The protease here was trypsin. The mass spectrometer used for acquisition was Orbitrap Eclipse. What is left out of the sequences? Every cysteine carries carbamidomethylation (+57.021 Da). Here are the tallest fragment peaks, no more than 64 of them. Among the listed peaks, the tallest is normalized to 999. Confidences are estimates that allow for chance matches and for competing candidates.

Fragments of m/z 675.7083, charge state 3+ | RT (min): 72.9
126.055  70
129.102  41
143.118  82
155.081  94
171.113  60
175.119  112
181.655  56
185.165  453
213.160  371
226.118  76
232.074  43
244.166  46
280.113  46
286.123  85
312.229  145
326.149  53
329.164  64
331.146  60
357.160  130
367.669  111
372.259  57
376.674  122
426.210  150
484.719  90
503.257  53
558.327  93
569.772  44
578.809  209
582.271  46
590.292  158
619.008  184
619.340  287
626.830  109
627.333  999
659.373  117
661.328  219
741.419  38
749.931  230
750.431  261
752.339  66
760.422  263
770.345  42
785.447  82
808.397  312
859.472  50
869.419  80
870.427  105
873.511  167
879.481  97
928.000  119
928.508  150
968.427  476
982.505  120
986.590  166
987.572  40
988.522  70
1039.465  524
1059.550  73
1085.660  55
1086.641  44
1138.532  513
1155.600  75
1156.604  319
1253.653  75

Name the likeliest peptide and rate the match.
{"VAPGMAPQSTVLLTTADKPK": "99%"}

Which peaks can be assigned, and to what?
- y2, 244.166
- y3, 372.259
- y5, 558.327
- y6, 659.373
- y7, 760.422
- y8, 873.511
- y9, 986.590
- y10, 1085.660
- y14 2+, 749.931
- y15 2+, 785.447
- y17 2+, 879.481
- y18 2+, 928.000
- y18 3+, 619.008
- b2, 171.113
- y1-H2O, 129.102
- y14-NH3 2+, 741.419
- a2, 143.118
- y18 3+ isotope, 619.340
- y14 2+ isotope, 750.431
- y18 2+ isotope, 928.508
Further peaks fit a co-eluting peptide: VIVACFASNVDR, charge 2, m/z 675.85; its peaks: y1 175.119, b2 213.160, b3 312.229, y4 503.257, y5 590.292, y6 661.328, y7 808.397, y8 968.427, y9 1039.465, y10 1138.532